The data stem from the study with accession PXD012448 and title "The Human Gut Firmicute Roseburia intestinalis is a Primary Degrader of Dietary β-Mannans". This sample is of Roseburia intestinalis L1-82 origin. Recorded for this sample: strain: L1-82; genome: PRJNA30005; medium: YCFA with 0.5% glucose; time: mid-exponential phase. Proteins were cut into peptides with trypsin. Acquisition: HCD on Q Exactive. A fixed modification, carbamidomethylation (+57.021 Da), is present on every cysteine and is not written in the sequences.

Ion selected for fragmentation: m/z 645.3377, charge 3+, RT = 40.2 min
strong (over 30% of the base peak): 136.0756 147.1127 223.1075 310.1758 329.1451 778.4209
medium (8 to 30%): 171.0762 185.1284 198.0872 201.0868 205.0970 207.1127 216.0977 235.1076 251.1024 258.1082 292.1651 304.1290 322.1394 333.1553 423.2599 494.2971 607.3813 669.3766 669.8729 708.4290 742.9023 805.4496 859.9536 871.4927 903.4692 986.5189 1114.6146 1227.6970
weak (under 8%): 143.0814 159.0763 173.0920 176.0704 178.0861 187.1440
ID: GASYAEQIKDYTIALYK [99%]
Molecular formula: C89H136N20O28
Monoisotopic mass: 1932.9833 Da
Precursor mass error: +4.1 ppm
Share of listed intensity explained: 90%
Bond coverage: 14 of 16
Protein match: Phosphoribosylaminoimidazole-succinocarboxamide synthase (purC, C7GDM8)
Location: 187-203
Protein's organism: Roseburia intestinalis
Residues whose order the peaks leave open: G1-A2, E6-Q7
Peak annotations:
147.1127  y1+ +K
310.1758  y2+ +Y
423.2599  y3+ +L
494.2971  y4+ +A
607.3813  y5+ +I
708.4290  y6+ +T
871.4927  y7+ +Y
986.5189  y8+ +D
1114.6146  y9+ +K
1227.6970  y10+ +I
742.9023  y12++ +EQ
778.4209  y13++ +A
859.9536  y14++ +Y
903.4692  y15++ +S
216.0977  b3+ +GAS
292.1651  y2-H2O+
669.3766  y11-H2O++
669.8729  y11-NH3++
198.0872  b3-H2O+
159.0763  AS internal
173.0920  AE-CO internal
185.1284  IA internal
201.0868  AE internal
207.1127  YA-CO internal
223.1075  SY-CO internal
235.1076  YA internal
251.1024  SY internal
258.1082  EQ internal
304.1290  ASY-H2O internal
322.1394  ASY internal
329.1451  AEQ internal
136.0756  Imm-Y